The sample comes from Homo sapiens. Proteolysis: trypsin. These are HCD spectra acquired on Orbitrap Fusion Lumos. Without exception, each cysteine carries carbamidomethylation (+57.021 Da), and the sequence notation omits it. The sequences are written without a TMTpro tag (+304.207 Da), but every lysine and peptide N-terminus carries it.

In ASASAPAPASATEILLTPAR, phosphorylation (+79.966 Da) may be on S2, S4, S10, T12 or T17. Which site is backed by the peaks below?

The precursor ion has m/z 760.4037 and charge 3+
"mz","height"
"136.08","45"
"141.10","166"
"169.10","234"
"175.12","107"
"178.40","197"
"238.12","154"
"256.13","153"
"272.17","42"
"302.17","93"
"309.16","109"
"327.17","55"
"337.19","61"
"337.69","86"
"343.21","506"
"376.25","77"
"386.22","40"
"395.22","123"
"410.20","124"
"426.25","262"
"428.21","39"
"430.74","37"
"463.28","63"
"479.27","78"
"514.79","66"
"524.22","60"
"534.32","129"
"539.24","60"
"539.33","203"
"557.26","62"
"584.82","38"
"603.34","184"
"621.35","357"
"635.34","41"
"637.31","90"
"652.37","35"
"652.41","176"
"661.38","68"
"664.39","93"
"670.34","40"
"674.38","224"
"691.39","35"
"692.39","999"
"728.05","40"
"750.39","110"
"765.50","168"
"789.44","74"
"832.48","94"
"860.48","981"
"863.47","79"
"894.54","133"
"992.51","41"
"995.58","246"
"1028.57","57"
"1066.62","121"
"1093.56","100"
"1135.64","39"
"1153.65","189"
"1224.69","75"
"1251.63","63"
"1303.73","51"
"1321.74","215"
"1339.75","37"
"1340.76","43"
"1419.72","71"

So it is T17: ASASAPAPASATEILLT(+79.97)PAR. Agreement with y5+ at 637.31, y6+ at 750.39 and y7+ at 863.47 is found for T17 but not for T12. T17, not S10, is consistent with y5+ at 637.31, y6+ at 750.39 and y9+ at 1093.56. With the modification on T17 there is a fit to b4+ at 621.35, b5+ at 692.39 and b7+ at 860.48; with it on S4 there is not.

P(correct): 99%
Peak identities:
mz,ion
141.10,int(AP-CO)
169.10,int(AP)
175.12,y1+
238.12,int(SAP-H2O)
256.13,int(SAP)
327.17,int(ASAP)
337.19,int(APAP)
343.21,y3+
376.25,b1+
426.25,y4-H3PO4+
428.21,int(PASAT)
463.28,b2+
524.22,y4+
534.32,b3+
539.33,y5-H3PO4+
557.26,int(PASATE)
603.34,b4-H2O+
621.35,b4+
637.31,y5+
652.41,y6-H3PO4+
661.38,y13-H3PO4++
664.39,a5+
674.38,b5-H2O+
692.39,b5+
750.39,y6+
765.50,y7-H3PO4+
789.44,b6+
832.48,a7+
860.48,b7+
863.47,y7+
894.54,y8-H3PO4+
992.51,y8+
995.58,y9-H3PO4+
1028.57,b9+
1066.62,y10-H3PO4+
1093.56,y9+
1153.65,y11-H3PO4+
1224.69,y12-H3PO4+
1251.63,y11+
1321.74,y13-H3PO4+
1419.72,y13+